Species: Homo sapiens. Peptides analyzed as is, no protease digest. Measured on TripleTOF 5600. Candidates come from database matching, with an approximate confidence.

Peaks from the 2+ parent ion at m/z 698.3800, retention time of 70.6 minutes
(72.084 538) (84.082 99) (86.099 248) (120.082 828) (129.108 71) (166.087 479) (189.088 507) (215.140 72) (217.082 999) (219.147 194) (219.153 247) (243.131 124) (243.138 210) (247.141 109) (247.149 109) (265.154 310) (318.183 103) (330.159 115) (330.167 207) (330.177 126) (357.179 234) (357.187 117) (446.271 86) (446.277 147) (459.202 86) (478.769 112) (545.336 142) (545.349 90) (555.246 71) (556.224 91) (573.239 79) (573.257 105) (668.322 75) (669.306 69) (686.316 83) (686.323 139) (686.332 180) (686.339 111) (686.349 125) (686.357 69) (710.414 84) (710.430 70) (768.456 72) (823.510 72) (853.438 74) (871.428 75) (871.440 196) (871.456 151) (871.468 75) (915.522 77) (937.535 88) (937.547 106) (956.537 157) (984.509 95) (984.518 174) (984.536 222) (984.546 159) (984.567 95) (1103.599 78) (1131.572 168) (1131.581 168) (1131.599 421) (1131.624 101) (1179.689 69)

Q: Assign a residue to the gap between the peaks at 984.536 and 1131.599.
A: A gap of 147.063 fits phenylalanine (F), residue mass 147.068.

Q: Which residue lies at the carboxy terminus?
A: That is phenylalanine (F).

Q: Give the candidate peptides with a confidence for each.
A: SELENIKGIFVF (confident)

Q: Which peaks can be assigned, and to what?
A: 84.08 imm K-NH3 | 86.10 imm L/I | 120.08 imm F | 166.09 y1 | 189.09 a2 | 215.14 int EL-CO | 217.08 b2 | 243.14 int EL | 247.14 y2-H2O | 265.15 y2 | 318.18 int GIF | 330.17 b3 | 357.18 int LEN | 446.28 int KGIF | 459.20 b4 | 555.25 b5-H2O | 556.22 b5-NH3 | 573.26 b5 | 668.32 b6-H2O | 669.31 b6-NH3 | 686.34 b6 | 710.43 y6 | 823.51 y7 | 853.44 b8-H2O | 871.46 b8 | 937.55 y8 | 956.54 a9 | 984.54 b9 | 1103.60 a10 | 1131.60 b10 | 1179.69 y10

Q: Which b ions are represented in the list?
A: b2, b3, b4, b5, b6, b8, b9 and b10.

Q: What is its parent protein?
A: Sphingosine-1-phosphate lyase 1 (SGPL1, O95470), residues 432 to 443.

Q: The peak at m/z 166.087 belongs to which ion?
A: At m/z 166.087: y1, corresponding to the last residue (F), charge 1+.